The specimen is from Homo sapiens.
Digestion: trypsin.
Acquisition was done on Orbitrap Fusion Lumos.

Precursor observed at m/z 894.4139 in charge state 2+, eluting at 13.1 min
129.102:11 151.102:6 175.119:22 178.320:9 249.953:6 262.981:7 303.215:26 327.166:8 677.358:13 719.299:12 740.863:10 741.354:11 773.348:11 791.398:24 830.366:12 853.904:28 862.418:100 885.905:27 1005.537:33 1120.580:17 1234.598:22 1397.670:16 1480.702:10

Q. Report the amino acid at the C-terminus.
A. Arginine (R).

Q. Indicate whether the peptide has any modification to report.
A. The answer is yes: oxidation on M3.

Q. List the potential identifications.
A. {"KDM[Oxidation]YNDTLNGSTEKR": 0.99}

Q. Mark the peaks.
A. precursor-CH4SO^2 = 862.418, y9 = 1005.537, precursor-NH3^2 = 885.905, y2 = 303.215, y7 = 791.398, y11 = 1234.598, y1 = 175.119, y10 = 1120.580, y12 = 1397.670, y6 = 677.358, b6-CH4SO = 719.299, y14^2 = 830.366, y13-CH4SO = 1480.702, b3-CH4SO = 327.166

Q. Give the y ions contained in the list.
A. y1, y2, y6, y7, y9, y10, y11, y12 and y14.

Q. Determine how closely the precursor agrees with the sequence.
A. Calc. m/z 894.4151, error -1.3 ppm.